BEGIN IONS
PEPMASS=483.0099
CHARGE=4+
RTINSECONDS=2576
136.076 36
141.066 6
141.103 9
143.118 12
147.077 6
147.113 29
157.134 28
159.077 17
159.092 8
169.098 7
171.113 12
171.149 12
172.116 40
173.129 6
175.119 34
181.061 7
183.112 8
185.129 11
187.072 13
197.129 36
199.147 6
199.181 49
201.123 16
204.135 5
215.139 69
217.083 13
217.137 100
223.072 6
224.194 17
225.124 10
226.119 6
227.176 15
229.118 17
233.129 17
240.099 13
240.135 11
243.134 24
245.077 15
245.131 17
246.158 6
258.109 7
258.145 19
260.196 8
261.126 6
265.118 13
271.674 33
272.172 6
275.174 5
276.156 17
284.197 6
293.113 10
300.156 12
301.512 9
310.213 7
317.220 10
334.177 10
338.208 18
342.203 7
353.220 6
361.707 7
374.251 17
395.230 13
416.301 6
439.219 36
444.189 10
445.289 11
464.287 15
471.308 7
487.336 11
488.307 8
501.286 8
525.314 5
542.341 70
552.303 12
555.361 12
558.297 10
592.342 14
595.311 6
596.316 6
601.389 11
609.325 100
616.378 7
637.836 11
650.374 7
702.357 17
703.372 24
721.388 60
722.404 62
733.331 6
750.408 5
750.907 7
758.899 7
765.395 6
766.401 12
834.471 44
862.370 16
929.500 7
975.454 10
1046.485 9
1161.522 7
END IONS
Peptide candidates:
* LLDAIEQRFEGDPAAKR 99%
PTMs: none
Calculated monoisotopic mass: 1928.0116 Da
Error: -0.6 ppm
Explained intensity: 18%
Bonds covered: 9 of 16
Order taken from the database: Q7-D12, A15-K16
Identified fragments:
m/z 175.119: y1
m/z 374.251: y3
m/z 445.289: y4
m/z 542.341: y5
m/z 271.674: y5 2+
m/z 637.836: y11 2+
m/z 702.357: y12 2+
m/z 758.899: y13 2+
m/z 227.176: b2
m/z 342.203: b3
m/z 525.314: y5-NH3
m/z 395.230: b4-H2O
m/z 766.401: b7-NH3
m/z 199.181: a2

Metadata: Organism of origin: Streptomyces peucetius subsp. caesius. Digested with trypsin. How were the spectra acquired? On Q Exactive HF, using HCD.